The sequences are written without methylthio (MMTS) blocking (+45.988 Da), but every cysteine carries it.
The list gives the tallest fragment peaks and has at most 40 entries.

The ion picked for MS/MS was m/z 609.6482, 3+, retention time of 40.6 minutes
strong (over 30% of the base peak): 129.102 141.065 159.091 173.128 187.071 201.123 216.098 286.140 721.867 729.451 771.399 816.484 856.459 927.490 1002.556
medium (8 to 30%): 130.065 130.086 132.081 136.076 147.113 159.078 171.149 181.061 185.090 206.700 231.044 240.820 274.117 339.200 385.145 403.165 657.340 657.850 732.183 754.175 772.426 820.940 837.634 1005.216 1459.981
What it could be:
- ADVVESWIADKETHVK, probability 90%
Mods: none; Mass error: +1.0 ppm; Bonds covered: 7 of 15; Order taken from the database: A1-D2, S6-I8, D10-V15
Labelled peaks: [(129.10, "y(1)-H2O"), (130.09, "y(1)-NH3"), (147.11, "y(1)"), (159.08, "a(2)"), (159.09, "immonium W"), (187.07, "b(2)"), (274.12, "internal SW"), (286.14, "b(3)"), (657.34, "y(11)^2+"), (721.87, "y(12)^2+"), (771.40, "y(13)^2+"), (820.94, "y(14)^2+"), (856.46, "y(7)"), (927.49, "y(8)")]

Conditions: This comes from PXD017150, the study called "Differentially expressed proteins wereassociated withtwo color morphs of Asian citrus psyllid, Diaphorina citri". The origin of the sample is Diaphorina citri. The protein sample was treated with trypsin for digestion. Instrument | Q Exactive.